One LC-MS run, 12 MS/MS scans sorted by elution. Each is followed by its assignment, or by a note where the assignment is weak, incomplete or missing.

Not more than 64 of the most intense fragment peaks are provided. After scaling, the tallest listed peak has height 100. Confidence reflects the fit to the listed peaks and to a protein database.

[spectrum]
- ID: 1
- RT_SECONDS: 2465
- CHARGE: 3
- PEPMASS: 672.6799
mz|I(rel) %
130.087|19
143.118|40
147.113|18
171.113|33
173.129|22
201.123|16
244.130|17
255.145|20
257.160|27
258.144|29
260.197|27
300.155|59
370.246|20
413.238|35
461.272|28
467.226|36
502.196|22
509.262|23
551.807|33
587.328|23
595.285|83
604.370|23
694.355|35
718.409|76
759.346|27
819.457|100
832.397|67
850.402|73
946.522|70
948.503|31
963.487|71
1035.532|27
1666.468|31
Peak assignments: 130.09 y1-NH3, 147.11 y1, 173.13 a2, 201.12 b2, 244.13 int. K[+27.9949]S, 257.16 y2-H2O, 258.14 y2-NH3, 461.27 y4, 467.23 b4, 509.26 y9-H2O^2, 595.29 b5, 694.36 b6, 718.41 y6, 819.46 y7, 850.40 b8-H2O, 948.50 y8, 963.49 b9-H2O, 1035.53 y9
Assignment: SIHEQVSSISETTK[+27.9949]SVQK
Match confidence: strong, 90%
Lower-ranked matches: none

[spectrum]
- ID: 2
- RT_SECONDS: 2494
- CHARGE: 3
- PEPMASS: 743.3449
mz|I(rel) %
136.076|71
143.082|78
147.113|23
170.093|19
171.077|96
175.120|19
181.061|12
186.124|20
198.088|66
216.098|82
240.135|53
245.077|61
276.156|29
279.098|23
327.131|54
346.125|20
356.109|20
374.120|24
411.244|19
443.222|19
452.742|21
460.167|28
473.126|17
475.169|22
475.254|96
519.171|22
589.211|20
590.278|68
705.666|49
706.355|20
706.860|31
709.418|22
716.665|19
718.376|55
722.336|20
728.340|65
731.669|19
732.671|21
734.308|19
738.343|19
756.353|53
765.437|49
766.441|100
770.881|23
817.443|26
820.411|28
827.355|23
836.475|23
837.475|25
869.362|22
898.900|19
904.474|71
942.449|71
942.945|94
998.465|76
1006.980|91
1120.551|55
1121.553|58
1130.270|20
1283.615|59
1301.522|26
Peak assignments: 136.08 imm(Y), 147.11 y1, 198.09 b2-H2O, 216.10 b2, 245.08 int. ED, 276.16 y2, 327.13 b3-H2O, 346.13 int. TED, 356.11 int. EDE-H2O, 374.12 int. EDE, 452.74 y8^2, 460.17 b4, 475.17 int. TEDE, 475.25 y4, 589.21 b5, 590.28 y5, 706.36 y12^2, 706.86 y12^2 iso1, 718.38 y6, 770.88 y13^2, 817.44 y7, 820.41 y14^2, 904.47 y8, 942.45 y16^2, 942.95 y16^2 iso1, 998.47 y17-NH3^2, 1006.98 y17^2, 1120.55 y10, 1121.55 y10 iso1, 1283.62 y11
Assignment: [+57.0215]-GTEDEVEKYSESVKDAQEK
Match confidence: moderate, 70%
Lower-ranked matches: none

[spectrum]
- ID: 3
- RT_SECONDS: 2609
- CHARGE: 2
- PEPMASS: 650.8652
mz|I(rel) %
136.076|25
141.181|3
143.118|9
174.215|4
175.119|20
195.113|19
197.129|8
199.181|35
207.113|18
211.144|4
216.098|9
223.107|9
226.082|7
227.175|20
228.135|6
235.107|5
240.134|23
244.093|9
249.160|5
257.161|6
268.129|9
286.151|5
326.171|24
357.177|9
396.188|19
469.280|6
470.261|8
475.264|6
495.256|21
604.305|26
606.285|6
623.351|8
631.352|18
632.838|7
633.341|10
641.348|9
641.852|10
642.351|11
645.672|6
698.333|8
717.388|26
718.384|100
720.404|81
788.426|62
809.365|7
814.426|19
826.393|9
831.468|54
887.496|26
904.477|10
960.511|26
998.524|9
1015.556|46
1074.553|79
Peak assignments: 175.12 y1, 199.18 a2, 227.18 b2, 357.18 int. INE, 470.26 b4, 631.35 y5, 642.35 precursor-NH3^2, 718.38 y6, 831.47 y7, 960.51 y8, 1074.55 y9
Assignment: LINELSTQK[+27.9949]AR
Match confidence: strong, 90%
Lower-ranked matches: none

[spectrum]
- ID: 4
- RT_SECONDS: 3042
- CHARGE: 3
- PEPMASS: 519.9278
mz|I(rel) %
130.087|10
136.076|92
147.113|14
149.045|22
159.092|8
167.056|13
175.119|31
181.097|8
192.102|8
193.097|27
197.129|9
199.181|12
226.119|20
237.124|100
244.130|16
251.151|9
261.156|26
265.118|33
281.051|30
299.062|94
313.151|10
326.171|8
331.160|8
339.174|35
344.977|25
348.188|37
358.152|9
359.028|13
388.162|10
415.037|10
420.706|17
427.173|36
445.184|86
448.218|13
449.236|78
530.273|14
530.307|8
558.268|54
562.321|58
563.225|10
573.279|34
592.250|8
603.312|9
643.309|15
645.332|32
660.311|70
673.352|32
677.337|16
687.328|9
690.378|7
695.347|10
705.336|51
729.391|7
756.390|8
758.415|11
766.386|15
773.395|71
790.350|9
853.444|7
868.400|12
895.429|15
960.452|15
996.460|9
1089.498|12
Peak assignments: 130.09 y1-NH3, 136.08 imm(Y), 147.11 y1, 244.13 y2-NH3, 251.15 int. HI, 261.16 y2, 331.16 y3-NH3, 348.19 y3, 427.17 b3-H2O, 445.18 b3, 449.24 y4, 530.27 a4, 558.27 b4, 562.32 y5, 673.35 y6-NH3, 677.34 a5, 687.33 b5-H2O, 690.38 y6, 705.34 b5, 853.44 y7, 868.40 b6, 996.46 b7
Assignment: [+57.0215]-SYHIFYQITSNK
Match confidence: weak, 45%
Lower-ranked matches: SYH[+57.0215]IFYQITSNK [very weak, 25%]
Positional isomers that this scan does not fully resolve.

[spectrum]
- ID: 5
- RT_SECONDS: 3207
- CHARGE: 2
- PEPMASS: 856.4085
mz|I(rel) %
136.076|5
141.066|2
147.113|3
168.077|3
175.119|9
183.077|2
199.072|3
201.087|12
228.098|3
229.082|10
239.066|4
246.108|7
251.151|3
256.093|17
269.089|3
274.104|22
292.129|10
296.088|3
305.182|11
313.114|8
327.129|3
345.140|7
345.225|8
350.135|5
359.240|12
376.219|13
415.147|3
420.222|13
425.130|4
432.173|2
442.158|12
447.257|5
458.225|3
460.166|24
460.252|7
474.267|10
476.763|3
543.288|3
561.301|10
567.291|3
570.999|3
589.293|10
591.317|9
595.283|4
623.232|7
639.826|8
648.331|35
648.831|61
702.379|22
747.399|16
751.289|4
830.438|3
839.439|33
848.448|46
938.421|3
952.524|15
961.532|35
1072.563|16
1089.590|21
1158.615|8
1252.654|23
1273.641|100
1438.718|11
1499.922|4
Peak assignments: 136.08 imm(Y), 147.11 y1, 246.11 a2, 256.09 b2-H2O, 274.10 b2, 292.13 int. YQ, 305.18 y3, 313.11 b3-H2O, 350.14 int. GEY, 376.22 y4, 432.17 a4, 442.16 b4-H2O, 447.26 y5, 460.17 b4, 543.29 y6-H2O, 561.30 y6, 623.23 b5, 648.33 y7, 747.40 y8, 751.29 b6, 830.44 y9-H2O, 848.45 y9, 961.53 y10, 1072.56 y11-NH3, 1089.59 y11, 1252.65 y12, 1438.72 y14
Assignment: [+57.0215]-DTGEYQLTVSNAAGTK
Match confidence: moderate, 65%
Lower-ranked matches: D[+57.0215]TGEYQLTVSNAAGTK [very weak, 5%]
Positional isomers that this scan does not fully resolve.

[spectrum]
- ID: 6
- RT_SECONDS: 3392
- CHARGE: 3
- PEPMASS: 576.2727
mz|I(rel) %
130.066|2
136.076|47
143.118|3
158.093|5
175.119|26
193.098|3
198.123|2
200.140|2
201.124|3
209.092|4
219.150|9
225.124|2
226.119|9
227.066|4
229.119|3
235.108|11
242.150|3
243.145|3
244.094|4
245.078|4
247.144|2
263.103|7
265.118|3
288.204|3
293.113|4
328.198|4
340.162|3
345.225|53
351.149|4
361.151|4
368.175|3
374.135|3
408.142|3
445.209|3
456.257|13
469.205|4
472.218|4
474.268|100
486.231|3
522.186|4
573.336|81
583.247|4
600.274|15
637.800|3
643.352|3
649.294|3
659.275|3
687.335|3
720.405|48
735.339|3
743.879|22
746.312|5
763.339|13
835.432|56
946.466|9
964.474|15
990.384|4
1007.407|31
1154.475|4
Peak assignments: 136.08 imm(Y), 158.09 y1-NH3, 175.12 y1, 201.12 int. VE-CO, 219.15 int. FV-CO, 226.12 b2-NH3, 227.07 int. ED-H2O, 229.12 int. VE, 235.11 b4-NH3^2, 243.15 b2, 244.09 int. DQ, 245.08 int. ED, 247.14 int. FV, 263.10 int. DF, 265.12 int. YE-CO, 288.20 y2, 293.11 int. YE, 328.20 y3-NH3, 340.16 b3-H2O, 345.23 y3, 408.14 int. YED, 456.26 y4-H2O, 469.21 b4-NH3, 474.27 y4, 486.23 b4, 573.34 y5, 583.25 b6-NH3, 600.27 b6, 720.41 y6, 735.34 a7, 746.31 b7-NH3, 763.34 b7, 835.43 y7, 946.47 y8-H2O, 964.47 y8, 990.38 b9-NH3, 1007.41 b9, 1154.48 b10
Assignment: NKDQGGYEDFVEGLR
Match confidence: very strong, 99%
Lower-ranked matches: none

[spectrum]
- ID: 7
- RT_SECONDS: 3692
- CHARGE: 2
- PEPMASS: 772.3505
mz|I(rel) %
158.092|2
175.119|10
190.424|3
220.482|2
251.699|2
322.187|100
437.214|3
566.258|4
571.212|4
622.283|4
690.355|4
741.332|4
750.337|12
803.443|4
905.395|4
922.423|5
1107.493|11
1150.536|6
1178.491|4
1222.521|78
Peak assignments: 158.09 y1-NH3, 175.12 y1, 322.19 y2, 437.21 y3, 566.26 y4, 622.28 b6, 905.40 y7-NH3, 922.42 y7, 1107.49 b10, 1222.52 b11
Assignment: AGTQIENIEEDFR and a sodium ion in place of a proton (+21.982 Da), position not fixed by the fragments
Match confidence: weak, 40%
Lower-ranked matches: none

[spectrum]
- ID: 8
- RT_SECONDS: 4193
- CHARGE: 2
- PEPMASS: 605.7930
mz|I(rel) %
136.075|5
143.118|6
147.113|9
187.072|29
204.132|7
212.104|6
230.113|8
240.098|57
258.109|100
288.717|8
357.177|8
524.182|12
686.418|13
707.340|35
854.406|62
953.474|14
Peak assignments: 147.11 y1, 187.07 b2, 230.11 a3, 240.10 b3-H2O, 258.11 b3, 357.18 b4, 524.18 int. FTC[+57.0215]D, 707.34 y6, 854.41 y7, 953.47 y8
Assignment: [+27.9949]-GTAVFTC[+57.0215]DIAK
Match confidence: moderate, 80%
Lower-ranked matches: GT[+27.9949]AVFTC[+57.0215]DIAK [very weak, 5%]
Positional isomers that this scan does not fully resolve.

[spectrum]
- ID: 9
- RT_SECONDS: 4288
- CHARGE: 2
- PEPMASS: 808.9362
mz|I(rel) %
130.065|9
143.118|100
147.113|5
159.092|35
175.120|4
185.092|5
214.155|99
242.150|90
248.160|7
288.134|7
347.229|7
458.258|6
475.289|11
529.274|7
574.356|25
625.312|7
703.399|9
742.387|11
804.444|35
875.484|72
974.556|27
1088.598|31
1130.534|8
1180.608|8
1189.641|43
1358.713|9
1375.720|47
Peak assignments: 143.12 a1, 147.11 y1, 159.09 imm(W), 214.16 a2, 242.15 b2, 248.16 y2, 288.13 int. WT, 347.23 y3, 458.26 y4-NH3, 475.29 y4, 529.27 b4, 574.36 y5, 625.31 b5-H2O, 703.40 y6, 742.39 b6, 804.44 y7, 875.48 y8, 974.56 y9, 1088.60 y10, 1189.64 y11, 1375.72 y12
Assignment: [+57.0215]-LAWTNVATEVQVTK
Match confidence: moderate, 70%
Lower-ranked matches: none

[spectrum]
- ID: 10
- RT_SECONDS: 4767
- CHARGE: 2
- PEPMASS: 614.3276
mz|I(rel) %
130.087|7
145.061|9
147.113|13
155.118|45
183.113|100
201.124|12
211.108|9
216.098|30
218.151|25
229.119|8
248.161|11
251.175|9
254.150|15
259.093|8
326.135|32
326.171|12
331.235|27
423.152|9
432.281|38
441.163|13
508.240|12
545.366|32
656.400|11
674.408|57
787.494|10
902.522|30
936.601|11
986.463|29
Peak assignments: 130.09 y1-NH3, 147.11 y1, 201.12 a2, 211.11 b2-H2O, 218.15 y2, 229.12 b2, 326.14 b3, 331.24 y3, 423.15 b4-H2O, 432.28 y4, 441.16 b4, 545.37 y5, 656.40 y6-H2O, 674.41 y6, 787.49 y7, 902.52 y8
Assignment: DID[-18.0106]DLELTLAK
Match confidence: weak, 55%
Lower-ranked matches: D[-18.0106]IDDLELTLAK [very weak, 35%]
Positional isomers that this scan does not fully resolve.

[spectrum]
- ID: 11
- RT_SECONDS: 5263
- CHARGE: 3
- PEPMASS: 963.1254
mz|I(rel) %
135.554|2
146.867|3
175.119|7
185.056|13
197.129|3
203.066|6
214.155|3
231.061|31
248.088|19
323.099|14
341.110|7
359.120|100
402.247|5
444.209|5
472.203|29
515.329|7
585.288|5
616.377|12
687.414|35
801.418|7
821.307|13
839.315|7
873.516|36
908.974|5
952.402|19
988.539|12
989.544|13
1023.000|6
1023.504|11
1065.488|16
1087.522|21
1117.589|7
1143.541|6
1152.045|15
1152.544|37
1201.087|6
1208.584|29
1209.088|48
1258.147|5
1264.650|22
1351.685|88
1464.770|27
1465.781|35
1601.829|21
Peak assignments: 175.12 y1, 203.07 a2, 231.06 b2, 341.11 b3-H2O, 359.12 b3, 402.25 y3, 444.21 a4, 472.20 b4, 515.33 y4, 585.29 b5, 616.38 y5, 687.41 y6, 801.42 y14^2, 873.52 y8, 988.54 y9, 989.54 y9 iso1, 1023.00 y18^2, 1023.50 y18^2 iso1, 1087.52 y19^2, 1117.59 y10, 1152.05 y20^2, 1152.54 y20^2 iso1, 1208.58 y21^2, 1209.09 y21^2 iso1, 1264.65 y11, 1351.69 y12, 1464.77 y13, 1465.78 y13 iso1, 1601.83 y14
Assignment: DDQILEEN[+0.9840]DNVHISFEDSVATLQVR
Match confidence: weak, 55%
Lower-ranked matches: DDQILEENDN[+0.9840]VHISFEDSVATLQVR [weak, 45%]
Positional isomers that this scan does not fully resolve.

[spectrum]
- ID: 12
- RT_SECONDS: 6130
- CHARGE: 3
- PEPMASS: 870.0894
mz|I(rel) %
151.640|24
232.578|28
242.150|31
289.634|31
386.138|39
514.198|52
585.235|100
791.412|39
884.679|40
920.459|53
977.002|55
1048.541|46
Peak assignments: 242.15 int. LQ, 386.14 b3, 514.20 b4, 585.24 b5, 791.41 y14^2, 920.46 y16^2, 977.00 y17^2
Assignment: C[+39.9949]ELQAALEEAEASLEHEEGKILR
Match confidence: very weak, 20%
Lower-ranked matches: C[+39.9949]EIQAALEEAEASLEHEEGKILR [very weak, 20%]
The I/L forms fit the peaks equally well.

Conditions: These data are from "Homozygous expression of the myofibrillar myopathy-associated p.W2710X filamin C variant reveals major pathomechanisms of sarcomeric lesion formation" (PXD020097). The material is from Mus musculus. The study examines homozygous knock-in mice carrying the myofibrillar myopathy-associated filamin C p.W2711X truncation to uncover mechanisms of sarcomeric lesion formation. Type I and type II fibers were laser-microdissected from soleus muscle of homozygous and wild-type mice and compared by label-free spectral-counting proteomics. Conditions of this sample: material: soleus muscle fiber sarcoplasm, laser-microdissected; extract: tryptic digest. The digesting enzyme was trypsin. Instrument = Q Exactive.